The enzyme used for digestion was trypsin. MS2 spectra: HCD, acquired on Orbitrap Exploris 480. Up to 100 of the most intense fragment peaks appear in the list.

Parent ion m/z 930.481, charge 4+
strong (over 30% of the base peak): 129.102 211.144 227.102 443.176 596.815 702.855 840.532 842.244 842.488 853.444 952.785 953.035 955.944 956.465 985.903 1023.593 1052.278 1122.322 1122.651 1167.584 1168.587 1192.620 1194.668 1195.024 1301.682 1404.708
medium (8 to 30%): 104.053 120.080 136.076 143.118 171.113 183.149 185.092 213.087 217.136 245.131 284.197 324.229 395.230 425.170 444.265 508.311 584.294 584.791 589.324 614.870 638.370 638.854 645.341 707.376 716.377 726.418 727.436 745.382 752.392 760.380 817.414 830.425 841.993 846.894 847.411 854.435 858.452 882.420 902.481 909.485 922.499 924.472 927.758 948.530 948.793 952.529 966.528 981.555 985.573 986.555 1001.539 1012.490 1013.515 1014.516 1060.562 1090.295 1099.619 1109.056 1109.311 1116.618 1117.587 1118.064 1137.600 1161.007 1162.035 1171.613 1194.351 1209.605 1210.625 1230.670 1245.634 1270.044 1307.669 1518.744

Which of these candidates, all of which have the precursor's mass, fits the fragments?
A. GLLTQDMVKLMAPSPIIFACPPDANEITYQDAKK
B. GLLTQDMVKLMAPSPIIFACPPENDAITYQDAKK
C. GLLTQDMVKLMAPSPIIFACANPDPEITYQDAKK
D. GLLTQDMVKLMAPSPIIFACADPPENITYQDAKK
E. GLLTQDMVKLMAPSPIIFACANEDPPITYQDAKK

Answer: C

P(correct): 0.99
Interpreted peaks: immonium M (104.053), immonium F (120.080), y1-H2O (129.102), immonium Y (136.076), a2 (143.118), b2 (171.113), b3 (284.197), int. PII (324.229), int. PSPI (395.230), int. KLMA (444.265), int. PSPII (508.311), y5 (589.324), y10++ (596.815), int. PIIFAC (645.341), y12++ (702.855), y20+++ (745.382), y6 (752.392), y23+++ (830.425), y15++ (846.894), y7 (853.444), b8 (858.452), y16++ (882.420), y8-H2O (948.530), y17++ (955.944), y8 (966.528), y18++ (1012.490), b10 (1099.619), y20-NH3++ (1109.056), y10 (1192.620), y22++ (1209.605), b11 (1230.670), b12 (1301.682), y11 (1307.669), y12 (1404.708), y13 (1518.744)